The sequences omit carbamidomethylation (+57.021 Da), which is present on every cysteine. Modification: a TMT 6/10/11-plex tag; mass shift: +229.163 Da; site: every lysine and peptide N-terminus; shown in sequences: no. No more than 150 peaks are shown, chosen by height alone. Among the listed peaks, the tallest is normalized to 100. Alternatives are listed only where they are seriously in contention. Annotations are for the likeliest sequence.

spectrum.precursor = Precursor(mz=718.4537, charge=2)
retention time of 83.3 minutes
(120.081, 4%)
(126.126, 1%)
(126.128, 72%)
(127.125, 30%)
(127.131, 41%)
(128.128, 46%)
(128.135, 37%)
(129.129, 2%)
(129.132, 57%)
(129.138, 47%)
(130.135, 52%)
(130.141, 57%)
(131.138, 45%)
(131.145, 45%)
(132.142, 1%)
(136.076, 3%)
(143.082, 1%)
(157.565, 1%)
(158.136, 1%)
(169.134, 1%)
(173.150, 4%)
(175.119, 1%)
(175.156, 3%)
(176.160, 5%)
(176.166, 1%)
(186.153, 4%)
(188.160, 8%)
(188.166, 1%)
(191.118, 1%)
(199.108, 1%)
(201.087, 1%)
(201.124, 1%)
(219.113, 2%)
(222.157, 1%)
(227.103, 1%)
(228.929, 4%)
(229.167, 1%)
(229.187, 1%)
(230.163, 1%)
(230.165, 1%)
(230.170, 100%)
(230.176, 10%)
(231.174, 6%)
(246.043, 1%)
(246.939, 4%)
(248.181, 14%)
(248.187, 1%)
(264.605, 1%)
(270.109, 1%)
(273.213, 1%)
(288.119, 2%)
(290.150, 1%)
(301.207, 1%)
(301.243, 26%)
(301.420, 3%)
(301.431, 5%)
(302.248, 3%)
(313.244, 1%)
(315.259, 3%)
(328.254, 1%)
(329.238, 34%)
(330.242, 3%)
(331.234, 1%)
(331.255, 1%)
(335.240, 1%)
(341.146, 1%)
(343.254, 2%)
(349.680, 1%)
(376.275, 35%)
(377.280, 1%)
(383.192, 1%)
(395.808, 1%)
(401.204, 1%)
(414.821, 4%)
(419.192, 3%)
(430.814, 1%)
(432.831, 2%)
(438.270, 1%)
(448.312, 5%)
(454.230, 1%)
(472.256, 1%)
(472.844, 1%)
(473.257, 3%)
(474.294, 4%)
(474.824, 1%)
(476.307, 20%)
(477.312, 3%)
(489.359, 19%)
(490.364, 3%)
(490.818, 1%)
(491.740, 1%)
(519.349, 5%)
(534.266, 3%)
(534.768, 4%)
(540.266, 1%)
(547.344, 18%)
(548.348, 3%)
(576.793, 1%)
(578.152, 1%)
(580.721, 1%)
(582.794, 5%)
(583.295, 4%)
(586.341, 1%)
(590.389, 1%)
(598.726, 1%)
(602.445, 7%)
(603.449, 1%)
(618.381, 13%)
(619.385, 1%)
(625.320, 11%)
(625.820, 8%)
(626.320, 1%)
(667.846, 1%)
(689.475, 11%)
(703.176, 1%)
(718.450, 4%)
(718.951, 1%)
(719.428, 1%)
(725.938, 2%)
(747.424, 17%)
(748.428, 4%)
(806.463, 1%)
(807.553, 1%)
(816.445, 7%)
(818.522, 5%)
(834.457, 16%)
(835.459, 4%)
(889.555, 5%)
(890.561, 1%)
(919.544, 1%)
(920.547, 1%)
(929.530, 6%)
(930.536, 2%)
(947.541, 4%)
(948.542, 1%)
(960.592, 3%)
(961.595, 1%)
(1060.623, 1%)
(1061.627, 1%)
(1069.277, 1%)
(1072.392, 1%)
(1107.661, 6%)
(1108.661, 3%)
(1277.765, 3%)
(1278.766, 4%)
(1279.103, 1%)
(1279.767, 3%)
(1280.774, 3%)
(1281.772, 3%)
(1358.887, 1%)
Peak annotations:
376.28	y1 +K
489.36	y2 +I
602.45	y3 +I
689.48	y4 +S
818.52	y5 +E
889.56	y6 +A
960.59	y7 +A
1107.66	y8 +F
329.24	b1 +V
476.31	b2 +F
547.34	b3 +A
618.38	b4 +A
747.42	b5 +E
834.46	b6 +S
947.54	b7 +I
1060.62	b8 +I
816.45	b6-H2O
929.53	b7-H2O
301.24	a1
448.31	a2
519.35	a3
590.39	a4
719.43	a5
806.46	a6
919.54	a7
718.45	p(2+)
143.08	AA internal
191.12	FA-CO internal
201.09	AE internal
201.12	SI internal
219.11	FA internal
270.11	AES-H2O internal
288.12	AES internal
290.15	FAA internal
401.20	AESI internal
419.19	FAAE internal
120.08	imm(F)
230.17	intact tag
126.13	reporter ion
126.13	reporter ion
127.13	reporter ion
127.13	reporter ion
128.13	reporter ion
128.14	reporter ion
129.13	reporter ion
129.13	reporter ion
129.14	reporter ion
130.14	reporter ion
130.14	reporter ion
131.14	reporter ion
131.15	reporter ion
132.14	reporter ion iso1
231.17	intact tag iso1
302.25	a1 iso1
330.24	b1 iso1
377.28	y1 iso1
477.31	b2 iso1
490.36	y2 iso1
548.35	b3 iso1
603.45	y3 iso1
619.39	b4 iso1
718.95	p(2+) iso1
748.43	b5 iso1
835.46	b6 iso1
890.56	y6 iso1
920.55	a7 iso1
930.54	b7-H2O iso1
948.54	b7 iso1
961.60	y7 iso1
1061.63	b8 iso1
1108.66	y8 iso1
Best candidate: VFAAESIIK 99%
Molecular formula: C62[13C]8H116N12[15N]2O17; Monoisotopic mass: 1434.8852 Da; Precursor mass error: +5.3 ppm; Intensity explained: 84%; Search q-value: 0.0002; Precursor neutral mass: 1434.893 Da; Order not fixed by the main ion series: none

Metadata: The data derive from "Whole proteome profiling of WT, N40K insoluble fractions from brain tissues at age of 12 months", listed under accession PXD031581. Taxonomy: Mus musculus. Sample details: run type: fraction series; material: hippocampus; time: 12 months of age; extract: RIPA-insoluble fraction (8 M urea, 2% SDS); tmt mix: wild type and N40K transgenic; fraction: 25. Cleavage enzyme: trypsin. For these measurements the instrument was Q Exactive HF and fragmentation was done by HCD.